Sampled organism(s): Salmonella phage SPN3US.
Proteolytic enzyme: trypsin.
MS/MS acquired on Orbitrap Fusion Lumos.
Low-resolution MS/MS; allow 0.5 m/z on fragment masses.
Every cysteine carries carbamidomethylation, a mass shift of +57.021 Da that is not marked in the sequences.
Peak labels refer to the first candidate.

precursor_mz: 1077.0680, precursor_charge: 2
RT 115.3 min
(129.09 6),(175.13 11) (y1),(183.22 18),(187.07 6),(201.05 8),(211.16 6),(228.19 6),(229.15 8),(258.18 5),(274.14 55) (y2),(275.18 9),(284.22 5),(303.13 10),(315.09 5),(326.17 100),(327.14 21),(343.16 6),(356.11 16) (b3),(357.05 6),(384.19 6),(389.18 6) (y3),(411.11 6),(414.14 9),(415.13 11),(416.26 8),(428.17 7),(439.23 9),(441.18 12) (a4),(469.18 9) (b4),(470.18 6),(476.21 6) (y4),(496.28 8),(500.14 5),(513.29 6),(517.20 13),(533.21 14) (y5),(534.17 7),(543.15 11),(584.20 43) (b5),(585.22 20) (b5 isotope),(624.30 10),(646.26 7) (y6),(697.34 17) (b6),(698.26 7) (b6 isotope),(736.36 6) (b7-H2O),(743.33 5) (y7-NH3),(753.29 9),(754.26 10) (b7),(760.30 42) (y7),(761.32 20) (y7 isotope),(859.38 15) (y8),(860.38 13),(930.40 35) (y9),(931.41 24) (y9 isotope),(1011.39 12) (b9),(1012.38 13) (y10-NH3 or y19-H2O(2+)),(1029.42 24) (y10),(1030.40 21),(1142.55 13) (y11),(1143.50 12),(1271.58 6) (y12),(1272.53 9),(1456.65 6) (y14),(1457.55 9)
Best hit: (-18.01)-EFPIDLGQEIVAVNLGSDVR
Probability correct: 0.75
Not ruled out: another sequence or form (0.25)